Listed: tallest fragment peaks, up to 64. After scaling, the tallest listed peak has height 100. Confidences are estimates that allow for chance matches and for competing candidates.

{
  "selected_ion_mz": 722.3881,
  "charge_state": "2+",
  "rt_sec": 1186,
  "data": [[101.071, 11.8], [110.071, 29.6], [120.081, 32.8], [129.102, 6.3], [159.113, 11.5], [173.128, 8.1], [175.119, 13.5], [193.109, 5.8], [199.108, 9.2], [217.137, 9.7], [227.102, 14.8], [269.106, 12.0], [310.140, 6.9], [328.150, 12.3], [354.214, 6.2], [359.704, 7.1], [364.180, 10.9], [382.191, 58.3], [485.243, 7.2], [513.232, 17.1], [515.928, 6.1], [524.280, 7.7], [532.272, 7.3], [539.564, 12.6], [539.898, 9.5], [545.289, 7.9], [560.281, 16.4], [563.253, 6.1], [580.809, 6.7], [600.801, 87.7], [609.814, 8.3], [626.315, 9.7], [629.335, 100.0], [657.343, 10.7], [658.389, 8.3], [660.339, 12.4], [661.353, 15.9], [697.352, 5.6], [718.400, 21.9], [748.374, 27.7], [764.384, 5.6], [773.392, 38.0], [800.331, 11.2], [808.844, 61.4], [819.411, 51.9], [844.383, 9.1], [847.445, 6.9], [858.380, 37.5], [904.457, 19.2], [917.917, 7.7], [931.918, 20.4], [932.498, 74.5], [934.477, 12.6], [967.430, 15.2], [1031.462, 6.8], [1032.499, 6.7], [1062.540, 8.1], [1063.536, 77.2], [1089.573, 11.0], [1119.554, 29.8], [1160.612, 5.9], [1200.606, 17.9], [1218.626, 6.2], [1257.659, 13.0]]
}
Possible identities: {"SVPAGKMDAALVER": "90%"}
Elemental formula: C61H106N18O20S; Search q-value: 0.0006; Protein match: Redoxin domain protein (Amuc_0260, B2UMF4); Protein positions: 294-307; Taxon: Akkermansia muciniphila; Order not fixed by the main ion series: S1-V2, G5-K6, M7-D8, A9-E13
Interpreted peaks: a2 159.113, y1 175.119, y10++ 545.289, y11++ 580.809, y12++ 629.335, y6 658.389, y8 904.457, y10 1089.573, y11 1160.612, y12 1257.659
Likely interfering peptide: MLHMLASHYVSR, charge 2, m/z 722.86; its peaks: b3 382.191, b4 513.232, y4 524.280, b5 626.315, b6 697.352, y6 748.374, y7 819.411, y8 932.498, y9 1063.536

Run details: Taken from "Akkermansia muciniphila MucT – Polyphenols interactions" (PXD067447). organism=Akkermansia muciniphila ATCC BAA-835. Sample details: strain: MucT (ATCC BAA-835); material: cells; medium: basal medium; treatment: vehicle control; time: 21 h. Cleaved with trypsin. Note that the data were acquired on Orbitrap Exploris 480 with HCD fragmentation.